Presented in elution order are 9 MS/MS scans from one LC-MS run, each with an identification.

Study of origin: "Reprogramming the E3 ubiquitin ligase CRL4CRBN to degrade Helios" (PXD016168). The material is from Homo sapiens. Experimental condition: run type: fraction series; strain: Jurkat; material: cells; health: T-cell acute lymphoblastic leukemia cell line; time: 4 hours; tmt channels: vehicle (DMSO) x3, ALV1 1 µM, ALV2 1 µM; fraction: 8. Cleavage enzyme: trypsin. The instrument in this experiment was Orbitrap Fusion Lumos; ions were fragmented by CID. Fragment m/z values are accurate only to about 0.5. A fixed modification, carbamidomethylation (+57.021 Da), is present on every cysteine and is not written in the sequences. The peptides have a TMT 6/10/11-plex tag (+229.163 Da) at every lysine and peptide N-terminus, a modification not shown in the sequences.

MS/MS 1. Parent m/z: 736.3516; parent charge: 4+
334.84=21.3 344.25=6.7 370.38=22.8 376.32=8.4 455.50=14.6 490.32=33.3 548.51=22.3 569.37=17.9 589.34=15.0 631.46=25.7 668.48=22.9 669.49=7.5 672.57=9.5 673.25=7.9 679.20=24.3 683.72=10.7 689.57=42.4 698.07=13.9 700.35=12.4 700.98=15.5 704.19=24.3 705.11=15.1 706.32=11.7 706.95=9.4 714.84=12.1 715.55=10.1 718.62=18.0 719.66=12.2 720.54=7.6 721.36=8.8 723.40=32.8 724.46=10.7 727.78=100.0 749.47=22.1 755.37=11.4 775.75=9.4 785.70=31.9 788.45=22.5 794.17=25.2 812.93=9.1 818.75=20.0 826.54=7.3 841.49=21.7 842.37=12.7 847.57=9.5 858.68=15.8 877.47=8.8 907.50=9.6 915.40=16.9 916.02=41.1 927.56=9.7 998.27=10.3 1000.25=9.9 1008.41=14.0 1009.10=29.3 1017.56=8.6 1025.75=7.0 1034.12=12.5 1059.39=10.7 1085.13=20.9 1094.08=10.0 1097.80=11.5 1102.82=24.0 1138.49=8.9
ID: NPQVASTWNEVNSHSNAQCVSNNR (prob. 0.99)
Monoisotopic mass: 2941.3688 Da; Bonds covered: 15 of 23
Fragment ions: 344.25 (b1), 490.32 (y4), 569.37 (b3), 589.34 (y5), 668.48 (b4), 669.49 (b4 13C), 749.47 (y6), 785.70 (b12²⁺), 794.17 (y14²⁺), 826.54 (b6), 858.68 (y15²⁺), 877.47 (y7), 915.40 (y16²⁺), 927.56 (b7), 998.27 (b16²⁺), 1008.41 (y17²⁺), 1059.39 (y18²⁺), 1097.80 (b18²⁺), 1102.82 (y19²⁺)

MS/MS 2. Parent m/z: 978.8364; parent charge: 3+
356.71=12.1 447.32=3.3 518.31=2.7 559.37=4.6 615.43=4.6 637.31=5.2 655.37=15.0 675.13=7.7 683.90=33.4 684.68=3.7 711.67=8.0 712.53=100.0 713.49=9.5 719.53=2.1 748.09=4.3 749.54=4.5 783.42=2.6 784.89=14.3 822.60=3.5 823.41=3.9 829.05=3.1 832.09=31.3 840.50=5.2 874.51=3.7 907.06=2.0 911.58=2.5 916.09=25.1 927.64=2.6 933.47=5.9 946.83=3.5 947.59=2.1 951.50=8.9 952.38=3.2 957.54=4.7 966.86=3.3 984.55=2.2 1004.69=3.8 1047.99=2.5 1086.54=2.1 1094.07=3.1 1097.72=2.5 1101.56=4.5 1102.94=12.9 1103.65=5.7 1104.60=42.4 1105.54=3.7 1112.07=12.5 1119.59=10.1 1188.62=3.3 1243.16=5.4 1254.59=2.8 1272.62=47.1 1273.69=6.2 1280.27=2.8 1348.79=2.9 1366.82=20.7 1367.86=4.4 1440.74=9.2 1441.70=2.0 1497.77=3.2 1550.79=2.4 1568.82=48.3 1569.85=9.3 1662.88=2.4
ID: AEEPM[+15.9949]ATEPAPAGAPGDLGSQPPAAK (prob. 0.99)
Monoisotopic mass: 2933.4846 Da; Bonds covered: 17 of 25
Fragment ions: 356.71 (y5²⁺), 447.32 (y2), 518.31 (y3), 559.37 (b3), 615.43 (y4), 683.90 (y12²⁺), 712.53 (y5), 713.49 (y5 13C), 719.53 (y13²⁺), 748.09 (y14²⁺), 749.54 (b13²⁺), 783.42 (y15²⁺), 784.89 (b14²⁺), 822.60 (y6-H2O), 832.09 (y16²⁺), 840.50 (y6), 874.51 (b6), 907.06 (y18-H2O²⁺), 916.09 (y18²⁺), 927.64 (y7), 957.54 (b7-H2O), 984.55 (y8), 1004.69 (b19²⁺), 1047.99 (b20²⁺), 1086.54 (b8-H2O), 1097.72 (y9), 1102.94 (b21-H2O²⁺), 1104.60 (b8), 1105.54 (b8 13C), 1112.07 (b21²⁺), 1188.62 (y23²⁺), 1254.59 (b10-H2O), 1272.62 (b10), 1273.69 (b10 13C), 1280.27 (b25²⁺), 1348.79 (y12-H2O), 1366.82 (y12), 1367.86 (y12 13C), 1440.74 (b12), 1441.70 (b12 13C), 1497.77 (b13), 1550.79 (b14-H2O), 1568.82 (b14), 1569.85 (b14 13C), 1662.88 (y16)

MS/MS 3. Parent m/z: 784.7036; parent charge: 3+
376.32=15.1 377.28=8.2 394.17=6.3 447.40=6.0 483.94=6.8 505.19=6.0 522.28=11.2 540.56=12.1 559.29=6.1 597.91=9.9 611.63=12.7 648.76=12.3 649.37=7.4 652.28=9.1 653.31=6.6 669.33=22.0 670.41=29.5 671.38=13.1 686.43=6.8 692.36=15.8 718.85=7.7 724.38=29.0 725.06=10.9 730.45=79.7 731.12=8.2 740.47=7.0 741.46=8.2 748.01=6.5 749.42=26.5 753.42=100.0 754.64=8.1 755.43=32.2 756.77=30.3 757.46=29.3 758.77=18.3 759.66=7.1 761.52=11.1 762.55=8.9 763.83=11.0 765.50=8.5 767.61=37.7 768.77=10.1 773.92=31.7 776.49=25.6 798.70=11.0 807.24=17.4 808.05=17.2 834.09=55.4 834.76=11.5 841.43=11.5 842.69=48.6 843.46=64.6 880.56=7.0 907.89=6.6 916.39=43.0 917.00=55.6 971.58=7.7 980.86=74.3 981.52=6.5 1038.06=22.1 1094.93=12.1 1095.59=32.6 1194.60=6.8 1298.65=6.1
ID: LNQEHDIDTSETAFQNNF (prob. 0.99)
Monoisotopic mass: 2351.0869 Da; Bonds covered: 9 of 17
Fragment ions: 394.17 (y3), 483.94 (b6²⁺), 505.19 (y4-NH3), 522.28 (y4), 540.56 (b7²⁺), 597.91 (b8²⁺), 648.76 (b9²⁺), 652.28 (y5-NH3), 669.33 (y5), 686.43 (a4), 740.47 (y6), 756.77 (b11²⁺), 807.24 (b12²⁺), 841.43 (y7), 842.69 (b13²⁺), 916.39 (b14²⁺), 1194.60 (b8)

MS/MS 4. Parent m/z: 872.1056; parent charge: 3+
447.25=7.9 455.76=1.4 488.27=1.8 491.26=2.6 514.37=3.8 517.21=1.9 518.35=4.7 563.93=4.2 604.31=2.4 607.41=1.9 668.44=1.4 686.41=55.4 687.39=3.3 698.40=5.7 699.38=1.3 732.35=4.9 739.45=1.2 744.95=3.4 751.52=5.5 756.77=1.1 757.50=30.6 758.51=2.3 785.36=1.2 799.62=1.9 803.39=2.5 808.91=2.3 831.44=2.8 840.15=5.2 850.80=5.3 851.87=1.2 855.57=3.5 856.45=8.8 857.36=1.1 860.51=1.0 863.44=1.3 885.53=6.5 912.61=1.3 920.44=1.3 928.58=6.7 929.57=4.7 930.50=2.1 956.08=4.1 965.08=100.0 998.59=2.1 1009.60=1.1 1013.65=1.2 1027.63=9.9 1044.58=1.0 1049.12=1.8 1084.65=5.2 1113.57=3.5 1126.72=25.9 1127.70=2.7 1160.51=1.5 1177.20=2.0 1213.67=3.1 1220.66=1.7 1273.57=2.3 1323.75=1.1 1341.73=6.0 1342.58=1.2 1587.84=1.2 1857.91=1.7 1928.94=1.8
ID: EEPITEVVSQCDLQAPAAGQSR (prob. 0.99)
Monoisotopic mass: 2613.2907 Da; Bonds covered: 14 of 21
Fragment ions: 447.25 (y4), 514.37 (b7²⁺), 518.35 (y5), 563.93 (b8²⁺), 686.41 (y7), 687.39 (y7 13C), 698.40 (b4), 699.38 (b4 13C), 744.95 (y14²⁺), 751.52 (b11²⁺), 757.50 (y8), 758.51 (y8 13C), 808.91 (b12²⁺), 856.45 (b13-H2O²⁺), 885.53 (y9), 928.58 (b6), 956.08 (b15-H2O²⁺), 965.08 (b15²⁺), 998.59 (y10), 1027.63 (b7), 1084.65 (b18²⁺), 1113.57 (y11), 1126.72 (b8), 1127.70 (b8 13C), 1177.20 (b20²⁺), 1213.67 (b9), 1273.57 (y12), 1341.73 (b10), 1342.58 (b10 13C), 1587.84 (y15)

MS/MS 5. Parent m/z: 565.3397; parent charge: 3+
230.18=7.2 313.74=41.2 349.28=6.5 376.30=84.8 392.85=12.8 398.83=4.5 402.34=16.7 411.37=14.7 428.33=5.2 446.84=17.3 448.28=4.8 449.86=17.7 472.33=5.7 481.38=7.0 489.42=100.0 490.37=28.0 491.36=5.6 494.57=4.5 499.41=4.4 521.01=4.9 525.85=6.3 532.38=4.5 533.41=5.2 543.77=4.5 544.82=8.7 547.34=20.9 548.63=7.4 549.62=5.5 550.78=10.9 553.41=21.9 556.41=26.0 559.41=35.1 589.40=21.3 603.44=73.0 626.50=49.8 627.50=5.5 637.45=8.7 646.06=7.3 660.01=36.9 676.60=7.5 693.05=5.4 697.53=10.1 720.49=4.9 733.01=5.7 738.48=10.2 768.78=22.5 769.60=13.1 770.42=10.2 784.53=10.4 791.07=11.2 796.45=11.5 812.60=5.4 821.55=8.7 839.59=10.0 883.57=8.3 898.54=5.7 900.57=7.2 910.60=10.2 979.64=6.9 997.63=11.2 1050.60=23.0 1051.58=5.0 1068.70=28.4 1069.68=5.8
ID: LFFTTASAHLK (prob. 0.99)
Monoisotopic mass: 1692.9969 Da; Bonds covered: 10 of 10
Fragment ions: 313.74 (y3²⁺), 349.28 (y4²⁺), 376.30 (y1), 392.85 (y5²⁺), 402.34 (y9³⁺), 411.37 (b5-H2O²⁺), 428.33 (y6²⁺), 446.84 (b6-H2O²⁺), 489.42 (y2), 499.41 (b7²⁺), 525.85 (b8-H2O²⁺), 559.41 (prec-H2O³⁺), 626.50 (y3), 627.50 (y3 13C), 637.45 (b3), 660.01 (b10²⁺), 676.60 (y10²⁺), 697.53 (y4), 720.49 (b4-H2O), 738.48 (b4), 784.53 (y5), 821.55 (b5-H2O), 839.59 (b5), 910.60 (b6), 979.64 (b7-H2O), 997.63 (b7), 1050.60 (b8-H2O), 1051.58 (b8-H2O 13C), 1068.70 (b8), 1069.68 (b8 13C)

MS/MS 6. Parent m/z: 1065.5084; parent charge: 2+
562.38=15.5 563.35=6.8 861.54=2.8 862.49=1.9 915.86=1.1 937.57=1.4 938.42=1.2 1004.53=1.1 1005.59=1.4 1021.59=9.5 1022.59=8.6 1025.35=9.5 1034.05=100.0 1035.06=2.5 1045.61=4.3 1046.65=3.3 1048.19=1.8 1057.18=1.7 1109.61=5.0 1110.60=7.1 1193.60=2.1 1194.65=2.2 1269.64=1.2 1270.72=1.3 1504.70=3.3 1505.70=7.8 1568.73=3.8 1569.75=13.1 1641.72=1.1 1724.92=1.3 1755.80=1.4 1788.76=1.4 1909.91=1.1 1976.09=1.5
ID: LFGNM[+15.9949]EGDCPSDWK (prob. 0.90)
Monoisotopic mass: 2128.9964 Da; Bonds covered: 4 of 13
Fragment ions: 562.38 (y2), 563.35 (y2 13C), 861.54 (y5), 862.49 (y5 13C), 937.57 (b6), 1004.53 (y6-NH3), 1021.59 (y6), 1109.61 (b8), 1193.60 (y8), 1269.64 (b9), 1568.73 (b12)

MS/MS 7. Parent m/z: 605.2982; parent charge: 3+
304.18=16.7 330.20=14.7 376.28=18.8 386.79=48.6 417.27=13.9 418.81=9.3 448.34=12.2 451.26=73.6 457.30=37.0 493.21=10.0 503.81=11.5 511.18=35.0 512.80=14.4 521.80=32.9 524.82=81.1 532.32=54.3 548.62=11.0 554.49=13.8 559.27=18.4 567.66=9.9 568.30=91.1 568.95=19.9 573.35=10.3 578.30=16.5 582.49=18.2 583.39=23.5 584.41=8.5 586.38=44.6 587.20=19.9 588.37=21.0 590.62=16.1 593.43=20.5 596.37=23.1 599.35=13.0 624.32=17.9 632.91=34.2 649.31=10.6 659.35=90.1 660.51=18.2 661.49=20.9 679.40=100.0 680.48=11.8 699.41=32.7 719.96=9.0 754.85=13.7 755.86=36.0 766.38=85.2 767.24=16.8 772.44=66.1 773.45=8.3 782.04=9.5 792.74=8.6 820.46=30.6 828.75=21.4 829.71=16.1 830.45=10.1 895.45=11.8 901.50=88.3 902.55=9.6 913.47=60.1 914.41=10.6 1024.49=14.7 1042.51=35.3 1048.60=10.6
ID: DNEAIEFSFDLER (prob. 0.99)
Monoisotopic mass: 1812.8733 Da; Bonds covered: 10 of 12
Fragment ions: 304.18 (y2), 417.27 (y3), 451.26 (b6²⁺), 457.30 (y7²⁺), 521.80 (y8²⁺), 524.82 (b7²⁺), 532.32 (y4), 559.27 (b8-H2O²⁺), 568.30 (b8²⁺), 578.30 (y9²⁺), 588.37 (b3), 599.35 (prec-H2O³⁺), 632.91 (b9-H2O²⁺), 659.35 (b4), 660.51 (b4 13C), 679.40 (y5), 680.48 (y5 13C), 699.41 (b10²⁺), 755.86 (b11²⁺), 766.38 (y6), 767.24 (y6 13C), 772.44 (b5), 773.45 (b5 13C), 820.46 (b12²⁺), 901.50 (b6), 902.55 (b6 13C), 913.47 (y7), 914.41 (y7 13C), 1042.51 (y8), 1048.60 (b7)

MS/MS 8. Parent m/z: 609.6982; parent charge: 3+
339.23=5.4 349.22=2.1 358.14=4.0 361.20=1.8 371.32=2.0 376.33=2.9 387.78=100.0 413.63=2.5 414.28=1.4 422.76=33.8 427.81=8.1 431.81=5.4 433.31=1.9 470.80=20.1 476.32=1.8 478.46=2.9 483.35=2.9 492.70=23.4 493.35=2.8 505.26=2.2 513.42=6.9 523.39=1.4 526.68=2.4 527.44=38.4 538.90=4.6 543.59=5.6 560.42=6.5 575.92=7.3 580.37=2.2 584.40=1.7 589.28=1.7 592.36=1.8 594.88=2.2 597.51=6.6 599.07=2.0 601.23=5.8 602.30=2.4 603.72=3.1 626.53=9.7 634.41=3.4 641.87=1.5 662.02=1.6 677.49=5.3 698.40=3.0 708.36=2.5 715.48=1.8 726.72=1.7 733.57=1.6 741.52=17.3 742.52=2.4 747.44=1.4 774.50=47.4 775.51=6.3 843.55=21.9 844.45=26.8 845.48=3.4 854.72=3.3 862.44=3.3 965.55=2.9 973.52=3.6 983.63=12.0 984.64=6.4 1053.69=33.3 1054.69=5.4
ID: DLGSLQPLPPGFK (prob. 0.99)
Monoisotopic mass: 1826.0708 Da; Bonds covered: 6 of 12
Fragment ions: 339.23 (y4²⁺), 376.33 (y1), 387.78 (y5²⁺), 470.80 (b7²⁺), 492.70 (y7²⁺), 527.44 (b8²⁺), 575.92 (b9²⁺), 580.37 (y3), 677.49 (y4), 774.50 (y5), 775.51 (y5 13C), 843.55 (b6), 1053.69 (b8), 1054.69 (b8 13C)

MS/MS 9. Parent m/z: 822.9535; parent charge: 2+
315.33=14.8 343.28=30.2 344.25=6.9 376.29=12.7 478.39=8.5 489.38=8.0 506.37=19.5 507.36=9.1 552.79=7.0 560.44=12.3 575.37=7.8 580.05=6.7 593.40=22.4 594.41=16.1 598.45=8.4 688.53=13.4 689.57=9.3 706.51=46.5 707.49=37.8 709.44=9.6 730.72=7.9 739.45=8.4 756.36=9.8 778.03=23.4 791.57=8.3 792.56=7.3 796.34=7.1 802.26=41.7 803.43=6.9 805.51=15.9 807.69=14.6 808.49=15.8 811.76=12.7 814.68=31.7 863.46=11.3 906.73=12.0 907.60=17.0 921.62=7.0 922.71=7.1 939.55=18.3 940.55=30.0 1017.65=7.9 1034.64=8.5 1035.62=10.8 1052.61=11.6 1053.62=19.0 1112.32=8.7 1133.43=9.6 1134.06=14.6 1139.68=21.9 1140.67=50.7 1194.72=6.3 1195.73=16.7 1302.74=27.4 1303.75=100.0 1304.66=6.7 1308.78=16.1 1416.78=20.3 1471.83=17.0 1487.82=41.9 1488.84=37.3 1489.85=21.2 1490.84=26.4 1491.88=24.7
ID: LYSLLSQCIYR (prob. 0.99)
Monoisotopic mass: 1643.8908 Da; Bonds covered: 7 of 10
Fragment ions: 315.33 (a1), 343.28 (b1), 478.39 (a2), 489.38 (b2-NH3), 506.37 (b2), 575.37 (b3-H2O), 593.40 (b3), 688.53 (b4-H2O), 706.51 (b4), 739.45 (y5), 791.57 (a5), 808.49 (y6-H2O), 906.73 (b6), 921.62 (y7-H2O), 939.55 (y7), 1017.65 (b7-NH3), 1034.64 (b7), 1035.62 (y8-NH3), 1052.61 (y8), 1139.68 (y9), 1194.72 (b8), 1302.74 (y10)